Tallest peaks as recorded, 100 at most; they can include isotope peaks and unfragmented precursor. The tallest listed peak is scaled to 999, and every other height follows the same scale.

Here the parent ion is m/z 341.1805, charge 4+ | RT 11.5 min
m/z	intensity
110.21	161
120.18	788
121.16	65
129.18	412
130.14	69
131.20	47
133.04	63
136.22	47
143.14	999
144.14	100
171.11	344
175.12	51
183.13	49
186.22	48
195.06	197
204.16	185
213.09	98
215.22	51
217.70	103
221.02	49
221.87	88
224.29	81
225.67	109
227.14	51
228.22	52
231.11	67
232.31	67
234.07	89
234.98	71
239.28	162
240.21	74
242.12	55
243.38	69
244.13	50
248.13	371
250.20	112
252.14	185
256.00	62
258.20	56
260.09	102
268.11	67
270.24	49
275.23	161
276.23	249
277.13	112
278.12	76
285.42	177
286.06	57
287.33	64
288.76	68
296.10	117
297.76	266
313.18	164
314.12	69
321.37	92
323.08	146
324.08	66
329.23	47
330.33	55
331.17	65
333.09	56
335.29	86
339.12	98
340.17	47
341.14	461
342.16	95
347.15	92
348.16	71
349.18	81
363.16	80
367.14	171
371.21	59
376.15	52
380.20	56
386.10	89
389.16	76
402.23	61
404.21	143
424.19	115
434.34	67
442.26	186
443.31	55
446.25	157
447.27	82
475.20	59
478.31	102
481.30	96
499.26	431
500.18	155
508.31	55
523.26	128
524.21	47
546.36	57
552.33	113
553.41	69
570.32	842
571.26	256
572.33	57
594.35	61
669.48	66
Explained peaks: y2 (204.16), y3^2 (171.11), y4 (442.26), y5 (499.26), y5^2 (250.20), y6 (570.32), y7 (669.48), b2 (276.23), b4 (523.26), b6^2 (347.15), y1-18 (129.18), y5-18 (481.30), b2-18 (258.20), a2 (248.13), y7^2 or a3 (335.29), imm(H) (110.21), imm(F) (120.18), y4+i (443.31), b4+i (524.21), y6+i (571.26)
Sequences that fit:
1. FKSC[Carbamidomethyl]VAVAGTHGK, 99%
Modified residues: carbamidomethylation on C4
Error: +0.5 ppm
Matched intensity: 38%
From protein: UDP-N-acetylmuramate--L-alanine ligase (murC, A9VWV4)
Protein positions: 106-118
Taxon: Methylorubrum extorquens
Measured neutral mass: 1360.693 Da

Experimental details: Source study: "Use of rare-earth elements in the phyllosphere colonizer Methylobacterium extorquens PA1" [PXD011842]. Derived from Methylorubrum extorquens PA1. Sample details: strain: PA1; material: bacterial cells. The digestion used trypsin. Precursors were fragmented using HCD; instrument: Orbitrap Fusion. Fragment masses are of low resolution, good to about 0.5 m/z.